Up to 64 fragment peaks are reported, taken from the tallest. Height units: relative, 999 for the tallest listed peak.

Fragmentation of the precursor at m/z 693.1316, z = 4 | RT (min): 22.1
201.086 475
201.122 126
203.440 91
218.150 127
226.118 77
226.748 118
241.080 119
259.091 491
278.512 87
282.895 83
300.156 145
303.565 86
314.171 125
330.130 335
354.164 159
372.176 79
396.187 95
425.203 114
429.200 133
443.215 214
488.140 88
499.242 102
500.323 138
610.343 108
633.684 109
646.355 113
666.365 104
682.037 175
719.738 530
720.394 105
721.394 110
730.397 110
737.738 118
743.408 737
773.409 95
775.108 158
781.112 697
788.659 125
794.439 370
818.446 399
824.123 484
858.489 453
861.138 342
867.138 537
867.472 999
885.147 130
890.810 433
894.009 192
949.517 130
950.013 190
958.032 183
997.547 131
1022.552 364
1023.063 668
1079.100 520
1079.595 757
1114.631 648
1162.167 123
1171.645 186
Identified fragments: y2 +AK at 218.15 | y8^2 at 500.32 | y12^2 at 730.40 | y13^2 +K at 794.44 | y14^2 +K at 858.49 | y15^2 +A at 894.01 | y16^2 +Q at 958.03 | y17^2 +E at 1022.55 | y17^3 at 682.04 | y18^2 +L at 1079.10 | y18^3 at 719.74 | y19^2 +A at 1114.63 | y19^3 at 743.41 | y20^3 +L at 781.11 | y21^3 +E at 824.12 | y22^3 +E at 867.14 | y23^3 +A at 890.81 | b3 +VAE at 300.16 | b4 +E at 429.20 | b13^2 at 720.39 | y2-NH3 at 201.12 | y12-H2O^2 at 721.39 | y16-NH3^2 at 949.52 | y20-H2O^2 at 1162.17 | internal-AE at 201.09 | internal-EE-H2O at 241.08 | internal-EE at 259.09 | internal-ELA at 314.17 | internal-AEE at 330.13 | internal-EEL-H2O at 354.16 | internal-EEL at 372.18 | internal-AEEL at 443.22 | y22^3 13C at 867.47 | y16-NH3^2 13C at 950.01 | y18^2 13C at 1079.60
Candidate: VAEELALEQAKKESEDQKRLKQAK (0.99)
Chemical formula: C118H205N35O41 | Monoisotopic mass: 2768.5032 Da | Protein: MICOS complex subunit MIC19 (CHCHD3, Q9NX63) | Order not fixed by the main ion series: S14-D16, Q17-Q22, A23-K24

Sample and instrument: Sample species: Homo sapiens. Experimental condition: clinical group: rheumatoid arthritis; material: CD14+ monocytes; method: LC-MS/MS Q Exactive. The enzyme used for digestion was trypsin. Fragmentation was carried out by HCD.